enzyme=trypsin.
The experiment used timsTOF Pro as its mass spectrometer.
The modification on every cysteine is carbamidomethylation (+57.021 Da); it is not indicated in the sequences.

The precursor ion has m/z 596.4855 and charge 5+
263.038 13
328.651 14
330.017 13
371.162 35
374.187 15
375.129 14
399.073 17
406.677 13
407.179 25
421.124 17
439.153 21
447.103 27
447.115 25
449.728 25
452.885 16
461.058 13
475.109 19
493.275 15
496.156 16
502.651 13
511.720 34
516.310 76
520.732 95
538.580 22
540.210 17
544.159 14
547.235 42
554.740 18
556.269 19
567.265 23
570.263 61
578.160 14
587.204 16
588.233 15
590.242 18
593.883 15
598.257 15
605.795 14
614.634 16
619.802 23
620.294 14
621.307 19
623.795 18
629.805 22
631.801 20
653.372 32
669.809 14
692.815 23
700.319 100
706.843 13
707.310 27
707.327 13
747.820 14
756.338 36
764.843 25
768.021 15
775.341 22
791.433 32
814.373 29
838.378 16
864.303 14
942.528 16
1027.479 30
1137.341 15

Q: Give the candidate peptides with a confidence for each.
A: HQHGSHGALDVVIVEHEGDGNHHLVQ[Deamidated]R
Certainty: strong

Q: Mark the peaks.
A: b7^2+ 371.162 | b8^2+ 406.677 | internal-HEGD 439.153 | b10-H2O^2+ 511.720 | y4 516.310 | b10^2+ 520.732 | b5 547.235 | y10^2+ 567.265 | b11^2+ 570.263 | b12^2+ 619.802 | y11^2+ 631.801 | y5 653.372 | y12^2+ 700.319 | y13-NH3^2+ 756.338 | y13^2+ 764.843 | y14^2+ 814.373 | y18^2+ 1027.479

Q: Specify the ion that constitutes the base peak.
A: m/z 700.319 is due to y12^2+, that is, the last 12 residues (HEGDGNHHLVQR), charge 2+.

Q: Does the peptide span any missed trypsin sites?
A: No.

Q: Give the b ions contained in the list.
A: b5, b7, b8, b10, b11 and b12.